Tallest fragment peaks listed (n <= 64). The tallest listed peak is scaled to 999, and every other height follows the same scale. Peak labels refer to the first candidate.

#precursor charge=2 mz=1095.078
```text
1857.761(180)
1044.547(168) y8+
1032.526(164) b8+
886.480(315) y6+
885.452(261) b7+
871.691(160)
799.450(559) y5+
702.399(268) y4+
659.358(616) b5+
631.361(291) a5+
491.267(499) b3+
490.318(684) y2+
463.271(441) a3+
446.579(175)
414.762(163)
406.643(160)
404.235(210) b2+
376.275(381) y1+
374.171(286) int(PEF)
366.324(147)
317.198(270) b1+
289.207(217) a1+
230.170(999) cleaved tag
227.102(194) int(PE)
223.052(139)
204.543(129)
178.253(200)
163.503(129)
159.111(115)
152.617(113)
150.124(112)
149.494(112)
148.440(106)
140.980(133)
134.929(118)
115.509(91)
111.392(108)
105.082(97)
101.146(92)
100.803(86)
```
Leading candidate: [TMT6plex]-SSSPAPEFLASSPPDNK[TMT6plex] (prob. 0.99)
PTMs: a TMT 6/10/11-plex tag on the N-terminus and a TMT 6/10/11-plex tag on K17
Elemental formula: C91[13C]8H155N21[15N]2O32
Theoretical neutral mass: 2188.1418 Da
Share of listed intensity explained: 70%
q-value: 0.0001
Protein match: FERM, ARHGEF and pleckstrin domain-containing protein 1 (FARP1, Q9Y4F1)
Species: Homo sapiens
Measured neutral mass: 2188.141 Da
Order taken from the database: P4-A5, P6-E7, A10-S11, P14-D15

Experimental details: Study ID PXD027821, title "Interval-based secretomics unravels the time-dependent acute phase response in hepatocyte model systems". The specimen is from Homo sapiens. Recorded for this sample: material: secretome (cell culture supernatant). Proteins were subjected to digestion with trypsin. MS/MS acquired on Q Exactive.